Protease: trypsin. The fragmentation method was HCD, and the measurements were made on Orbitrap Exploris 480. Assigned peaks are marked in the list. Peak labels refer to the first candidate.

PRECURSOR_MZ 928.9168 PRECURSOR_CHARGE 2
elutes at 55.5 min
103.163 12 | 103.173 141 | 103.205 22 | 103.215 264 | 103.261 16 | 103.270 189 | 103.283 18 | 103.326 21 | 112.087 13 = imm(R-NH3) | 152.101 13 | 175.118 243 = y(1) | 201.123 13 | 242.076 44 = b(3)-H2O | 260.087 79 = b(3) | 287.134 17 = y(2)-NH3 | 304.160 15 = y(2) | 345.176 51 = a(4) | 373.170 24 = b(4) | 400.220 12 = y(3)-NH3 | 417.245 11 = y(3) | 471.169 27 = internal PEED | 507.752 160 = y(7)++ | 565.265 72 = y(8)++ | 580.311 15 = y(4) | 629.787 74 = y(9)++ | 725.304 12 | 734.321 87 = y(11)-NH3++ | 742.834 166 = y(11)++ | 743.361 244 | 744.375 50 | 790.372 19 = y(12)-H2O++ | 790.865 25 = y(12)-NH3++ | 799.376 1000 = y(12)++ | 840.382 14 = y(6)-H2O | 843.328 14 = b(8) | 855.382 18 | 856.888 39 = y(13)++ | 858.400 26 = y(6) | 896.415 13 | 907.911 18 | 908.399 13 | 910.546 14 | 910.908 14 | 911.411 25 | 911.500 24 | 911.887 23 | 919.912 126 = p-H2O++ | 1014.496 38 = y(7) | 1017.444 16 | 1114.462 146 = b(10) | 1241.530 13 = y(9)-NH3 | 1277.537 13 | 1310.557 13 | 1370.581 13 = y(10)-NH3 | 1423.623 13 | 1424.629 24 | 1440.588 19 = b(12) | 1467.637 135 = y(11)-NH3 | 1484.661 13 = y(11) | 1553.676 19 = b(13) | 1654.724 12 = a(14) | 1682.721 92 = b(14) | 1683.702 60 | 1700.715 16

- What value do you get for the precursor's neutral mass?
  First m/z − 1.00728, then × 2: 1855.819 Da.

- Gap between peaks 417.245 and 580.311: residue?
  The spacing of 163.066 matches tyrosine (Y), whose residue mass is 163.063.

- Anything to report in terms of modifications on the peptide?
  Negative.

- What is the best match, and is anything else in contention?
  GSDIPEEDRDYYLER (0.99)

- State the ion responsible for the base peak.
  m/z 799.376 corresponds to y(12)++, i.e. the last 12 residues (IPEEDRDYYLER), charge 2+.

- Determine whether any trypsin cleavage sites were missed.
  n = 1; after R9.

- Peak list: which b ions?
  b3, b4, b8, b10, b12, b13 and b14.